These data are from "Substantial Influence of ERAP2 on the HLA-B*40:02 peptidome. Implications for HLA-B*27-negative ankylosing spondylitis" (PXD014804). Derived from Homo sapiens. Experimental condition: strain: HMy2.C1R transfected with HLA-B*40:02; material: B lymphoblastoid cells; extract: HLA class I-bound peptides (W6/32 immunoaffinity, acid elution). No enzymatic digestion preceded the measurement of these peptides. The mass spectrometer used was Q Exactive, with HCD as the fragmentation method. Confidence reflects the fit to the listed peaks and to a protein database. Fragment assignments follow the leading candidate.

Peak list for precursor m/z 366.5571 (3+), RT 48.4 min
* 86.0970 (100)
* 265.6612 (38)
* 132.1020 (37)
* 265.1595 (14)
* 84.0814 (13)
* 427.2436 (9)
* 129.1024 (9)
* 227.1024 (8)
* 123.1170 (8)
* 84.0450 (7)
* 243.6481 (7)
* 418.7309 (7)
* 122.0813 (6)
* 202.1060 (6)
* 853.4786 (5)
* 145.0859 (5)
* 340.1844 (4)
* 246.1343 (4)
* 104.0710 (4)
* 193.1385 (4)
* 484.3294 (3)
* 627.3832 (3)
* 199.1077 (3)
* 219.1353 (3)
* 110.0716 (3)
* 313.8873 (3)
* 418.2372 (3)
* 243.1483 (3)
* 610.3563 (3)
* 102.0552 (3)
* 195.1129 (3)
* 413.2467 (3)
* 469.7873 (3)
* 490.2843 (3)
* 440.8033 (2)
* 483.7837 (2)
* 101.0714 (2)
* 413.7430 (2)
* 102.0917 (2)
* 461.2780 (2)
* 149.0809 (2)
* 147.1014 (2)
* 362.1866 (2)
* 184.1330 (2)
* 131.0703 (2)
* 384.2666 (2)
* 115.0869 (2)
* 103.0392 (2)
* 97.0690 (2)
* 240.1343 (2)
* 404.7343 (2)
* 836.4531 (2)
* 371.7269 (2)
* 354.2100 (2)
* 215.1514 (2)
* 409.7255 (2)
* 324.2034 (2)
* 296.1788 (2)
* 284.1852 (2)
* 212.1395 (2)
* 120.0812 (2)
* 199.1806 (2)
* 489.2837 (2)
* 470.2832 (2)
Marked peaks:
y1 132.10
b5 627.38
b7 853.48
b7^2+ 427.24
b8^2+ 483.78
b2-H2O 240.13
b5-NH3 610.36
b6-NH3^2+ 354.21
b7-NH3 836.45
b7-H2O^2+ 418.24
b7-NH3^2+ 418.73
internal PE-CO 199.11
internal PE 227.10
internal PEI 340.18
immonium E-H2O 84.05
immonium K-NH3 84.08
immonium L/I 86.10
immonium Q 101.07
immonium E 102.06
Proposed sequence: KEKIQPEIL
Certainty: good
PTMs: none
Error: +0.2 ppm
Cleavages seen: 3 of 8
Organism: Homo sapiens
Order not fixed by the main ion series: K1-Q5, P6-E7